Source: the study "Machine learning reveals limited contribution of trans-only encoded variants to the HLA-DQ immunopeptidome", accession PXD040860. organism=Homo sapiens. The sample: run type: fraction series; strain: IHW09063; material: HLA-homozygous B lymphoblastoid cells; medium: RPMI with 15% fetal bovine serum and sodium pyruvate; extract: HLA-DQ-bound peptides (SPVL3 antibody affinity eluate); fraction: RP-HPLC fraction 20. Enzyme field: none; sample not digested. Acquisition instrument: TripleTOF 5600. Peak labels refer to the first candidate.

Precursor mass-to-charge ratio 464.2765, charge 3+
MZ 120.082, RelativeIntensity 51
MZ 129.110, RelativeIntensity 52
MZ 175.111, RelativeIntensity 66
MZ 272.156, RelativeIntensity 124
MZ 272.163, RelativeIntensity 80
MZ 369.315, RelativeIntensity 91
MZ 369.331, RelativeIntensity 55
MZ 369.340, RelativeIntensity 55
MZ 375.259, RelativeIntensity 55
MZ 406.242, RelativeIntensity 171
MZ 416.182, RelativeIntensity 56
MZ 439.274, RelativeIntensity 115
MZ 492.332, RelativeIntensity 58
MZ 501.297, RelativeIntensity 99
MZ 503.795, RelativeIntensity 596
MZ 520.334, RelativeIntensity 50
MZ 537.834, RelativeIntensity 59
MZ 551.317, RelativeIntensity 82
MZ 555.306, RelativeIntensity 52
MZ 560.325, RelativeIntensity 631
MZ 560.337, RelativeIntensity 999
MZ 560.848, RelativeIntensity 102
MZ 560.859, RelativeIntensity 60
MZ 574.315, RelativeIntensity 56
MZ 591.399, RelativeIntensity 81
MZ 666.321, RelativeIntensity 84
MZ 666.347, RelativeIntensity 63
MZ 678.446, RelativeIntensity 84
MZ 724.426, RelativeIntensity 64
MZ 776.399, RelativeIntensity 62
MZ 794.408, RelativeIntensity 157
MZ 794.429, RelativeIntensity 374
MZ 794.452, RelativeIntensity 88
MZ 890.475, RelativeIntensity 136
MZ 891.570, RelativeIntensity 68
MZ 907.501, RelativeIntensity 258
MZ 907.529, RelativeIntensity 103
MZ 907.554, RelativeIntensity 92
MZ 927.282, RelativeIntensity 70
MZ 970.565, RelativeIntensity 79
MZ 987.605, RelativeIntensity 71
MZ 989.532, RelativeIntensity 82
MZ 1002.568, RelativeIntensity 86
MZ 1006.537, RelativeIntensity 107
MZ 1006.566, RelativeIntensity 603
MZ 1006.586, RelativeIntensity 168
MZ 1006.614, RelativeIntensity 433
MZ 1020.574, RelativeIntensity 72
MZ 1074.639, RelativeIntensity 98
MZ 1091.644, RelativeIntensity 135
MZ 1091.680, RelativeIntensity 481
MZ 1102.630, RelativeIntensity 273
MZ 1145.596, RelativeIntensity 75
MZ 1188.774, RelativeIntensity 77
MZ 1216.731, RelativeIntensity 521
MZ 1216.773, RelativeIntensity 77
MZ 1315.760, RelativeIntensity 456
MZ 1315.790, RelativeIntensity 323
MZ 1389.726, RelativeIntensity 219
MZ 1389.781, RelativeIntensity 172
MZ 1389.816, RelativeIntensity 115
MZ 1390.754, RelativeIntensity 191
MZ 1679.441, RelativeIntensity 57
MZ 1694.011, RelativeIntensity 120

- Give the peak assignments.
  175.111 → y2
272.163 → y3
591.399 → b5
678.446 → b6
891.570 → b8
1006.566 → b9
503.795 → b9 2+
560.325 → b10 2+
1216.731 → b11
1315.760 → b12
989.532 → b9-NH3
1102.630 → b10-NH3
551.317 → b10-H2O 2+
416.182 → int. SVND
492.332 → int. IKHL

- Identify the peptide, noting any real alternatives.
  VIKHLSVNDLPVG, secure